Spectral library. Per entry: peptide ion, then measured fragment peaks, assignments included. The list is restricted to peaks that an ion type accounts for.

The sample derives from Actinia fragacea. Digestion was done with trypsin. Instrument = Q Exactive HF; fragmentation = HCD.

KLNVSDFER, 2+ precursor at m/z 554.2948
#1 mz:101.108 ab:13 = a1
#2 mz:102.055 ab:10 = immonium E
#3 mz:112.088 ab:5 = immonium R-NH3
#4 mz:120.081 ab:18 = immonium F
#5 mz:158.093 ab:5 = y1-NH3
#6 mz:175.119 ab:35 = y1
#7 mz:224.176 ab:8 = b2-H2O
#8 mz:225.160 ab:5 = b2-NH3
#9 mz:228.135 ab:7 = LN internal
#10 mz:242.187 ab:11 = b2
#11 mz:339.202 ab:8 = b3-NH3
#12 mz:451.230 ab:30 = y3
#13 mz:545.784 ab:11 = p-NH3++
#14 mz:566.258 ab:7 = y4
#15 mz:653.289 ab:50 = y5
#16 mz:657.360 ab:5 = b6
#17 mz:752.357 ab:29 = y6
#18 mz:849.371 ab:13 = y7-NH3
#19 mz:866.400 ab:100 = y7
#20 mz:962.457 ab:5 = y8-NH3
#21 mz:979.483 ab:66 = y8
How sure: 99%

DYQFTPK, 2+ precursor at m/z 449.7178
#1 mz:101.071 ab:14 = immonium Q
#2 mz:120.080 ab:8 = immonium F
#3 mz:129.102 ab:11 = y1-H2O
#4 mz:130.086 ab:5 = y1-NH3
#5 mz:136.075 ab:29 = immonium Y
#6 mz:147.112 ab:12 = y1
#7 mz:221.127 ab:2 = FT-CO internal
#8 mz:226.154 ab:10 = y2-H2O
#9 mz:231.112 ab:2 = FT-H2O internal
#10 mz:244.164 ab:61 = y2
#11 mz:249.122 ab:2 = FT internal
#12 mz:251.101 ab:100 = a2
#13 mz:261.086 ab:4 = b2-H2O
#14 mz:276.133 ab:7 = QF internal
#15 mz:279.096 ab:8 = b2
#16 mz:292.128 ab:2 = YQ internal
#17 mz:301.667 ab:4 = y5-H2O++
#18 mz:327.202 ab:1 = y3-H2O
#19 mz:345.211 ab:14 = y3
#20 mz:359.169 ab:5 = QFT-H2O internal
#21 mz:377.180 ab:6 = QFT internal
#22 mz:407.154 ab:3 = b3
#23 mz:474.269 ab:9 = y4-H2O
#24 mz:492.279 ab:9 = y4
#25 mz:602.325 ab:8 = y5-H2O
#26 mz:603.310 ab:20 = y5-NH3
#27 mz:620.336 ab:20 = y5
How sure: 99%

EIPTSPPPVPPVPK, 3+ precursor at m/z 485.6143
#1 mz:102.055 ab:14 = a1
#2 mz:129.103 ab:28 = y1-H2O
#3 mz:130.086 ab:7 = y1-NH3
#4 mz:147.113 ab:21 = y1
#5 mz:215.139 ab:69 = a2
#6 mz:225.124 ab:13 = b2-H2O
#7 mz:226.155 ab:8 = y2-H2O
#8 mz:243.134 ab:18 = b2
#9 mz:244.166 ab:47 = y2
#10 mz:268.129 ab:22 = PTS-H2O internal
#11 mz:269.174 ab:18 = y5++
#12 mz:286.140 ab:7 = PTS internal
#13 mz:294.181 ab:38 = PPV internal
#14 mz:383.192 ab:14 = PTSP internal
#15 mz:391.234 ab:13 = PPPV internal
#16 mz:415.760 ab:15 = y8++
#17 mz:440.287 ab:14 = y4
#18 mz:464.287 ab:7 = y9++
#19 mz:480.245 ab:23 = PTSPP internal
#20 mz:510.256 ab:7 = b5-H2O
#21 mz:537.339 ab:100 = y5
#22 mz:625.317 ab:7 = b6
#23 mz:733.460 ab:19 = y7
#24 mz:830.511 ab:17 = y8
How sure: 99%

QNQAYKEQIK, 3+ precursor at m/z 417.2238
#1 mz:101.071 ab:27 = a1
#2 mz:102.055 ab:10 = immonium E
#3 mz:129.103 ab:100 = y1-H2O
#4 mz:130.087 ab:33 = y1-NH3
#5 mz:136.076 ab:68 = immonium Y
#6 mz:147.113 ab:48 = y1
#7 mz:225.098 ab:8 = b2-H2O
#8 mz:226.082 ab:29 = b2-NH3
#9 mz:240.098 ab:5 = EQ-H2O internal
#10 mz:243.109 ab:17 = b2
#11 mz:258.108 ab:12 = EQ internal
#12 mz:260.197 ab:16 = y2
#13 mz:292.166 ab:9 = YK internal
#14 mz:314.687 ab:10 = y5-NH3++
#15 mz:323.200 ab:14 = y5++
#16 mz:353.157 ab:13 = b3-H2O
#17 mz:354.140 ab:22 = b3-NH3
#18 mz:370.246 ab:6 = y3-H2O
#19 mz:371.228 ab:10 = y3-NH3
#20 mz:388.255 ab:8 = y3
#21 mz:404.732 ab:28 = y6++
#22 mz:411.219 ab:23 = p-H2O+++
#23 mz:424.193 ab:19 = b4-H2O
#24 mz:425.175 ab:9 = b4-NH3
#25 mz:440.250 ab:11 = y7++
#26 mz:495.274 ab:8 = y8-H2O++
#27 mz:495.768 ab:29 = y8-NH3++
#28 mz:499.287 ab:21 = y4-H2O
#29 mz:517.298 ab:44 = y4
#30 mz:587.256 ab:11 = b5-H2O
#31 mz:645.392 ab:29 = y5
#32 mz:808.454 ab:13 = y6
#33 mz:879.493 ab:9 = y7
How sure: 99%